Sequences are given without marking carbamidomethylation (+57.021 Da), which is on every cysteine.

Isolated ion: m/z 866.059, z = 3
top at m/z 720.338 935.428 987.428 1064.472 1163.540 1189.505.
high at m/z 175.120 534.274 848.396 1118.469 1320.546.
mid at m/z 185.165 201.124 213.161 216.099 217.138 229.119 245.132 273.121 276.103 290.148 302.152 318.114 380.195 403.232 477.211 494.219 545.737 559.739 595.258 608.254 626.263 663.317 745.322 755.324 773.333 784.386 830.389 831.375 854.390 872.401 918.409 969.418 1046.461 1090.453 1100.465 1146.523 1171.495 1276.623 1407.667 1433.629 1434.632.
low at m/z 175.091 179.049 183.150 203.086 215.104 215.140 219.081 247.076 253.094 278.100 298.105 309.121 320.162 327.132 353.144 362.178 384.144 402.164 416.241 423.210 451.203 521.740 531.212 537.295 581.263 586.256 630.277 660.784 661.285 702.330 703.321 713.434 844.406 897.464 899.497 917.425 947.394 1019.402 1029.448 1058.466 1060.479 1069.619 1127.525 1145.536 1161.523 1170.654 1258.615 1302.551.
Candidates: {"ELHDMFVDMAMLVESQGEMIDR": 0.99}
Modifications: none
Chemical formula: C109H174N28O37S4
Matched intensity: 86%
Backbone bonds with an ion: 18 of 21
Organism: Zalophus californianus
Residues the ladder does not order: E1-H3, D4-M5
Interpreted peaks: MA-CO internal = 175.091, y1 = 175.120, LV-CO internal = 185.165, VE-CO internal = 201.124, MA internal = 203.086, LV internal = 213.161, VD internal = 215.104, a2 = 215.140, SQ internal = 216.099, ML-CO internal = 217.138, DM-CO internal = 219.081, VE internal = 229.119, ML internal = 245.132, DM internal = 247.076, HD internal = 253.094, y2-NH3 = 273.121, y2 = 290.148, DMA internal = 318.114, b3 = 380.195, ESQG internal = 402.164, y3 = 403.232, b4-H2O = 477.211, b8++ = 494.219, y4 = 534.274, b9++ = 559.739, b10-H2O++ = 586.256, b10++ = 595.258, b5-H2O = 608.254, b5 = 626.263, b11++ = 660.784, b11++ isotope = 661.285, y5 = 663.317, y6-H2O = 702.330, y6 = 720.338, b6-H2O = 755.324, b6 = 773.333, y7-H2O = 830.389, b14++ = 831.375, a7 = 844.406, y7 = 848.396, b7-H2O = 854.390, b7 = 872.401, y8-H2O = 917.425, y8-NH3 = 918.409, y8 = 935.428, b8-H2O = 969.418, b8 = 987.428, y9-H2O = 1046.461, y9 = 1064.472, b9-H2O = 1100.465, b9 = 1118.469, y10-H2O = 1145.536, y10-NH3 = 1146.523, y10 = 1163.540, b10-H2O = 1171.495, b10 = 1189.505, y11-H2O = 1258.615, y11 = 1276.623, b11 = 1320.546, y12 = 1407.667, b12 = 1433.629, b12 isotope = 1434.632

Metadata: Sample organism: Zalophus californianus. Digested with trypsin. These spectra were measured on Orbitrap Fusion Lumos.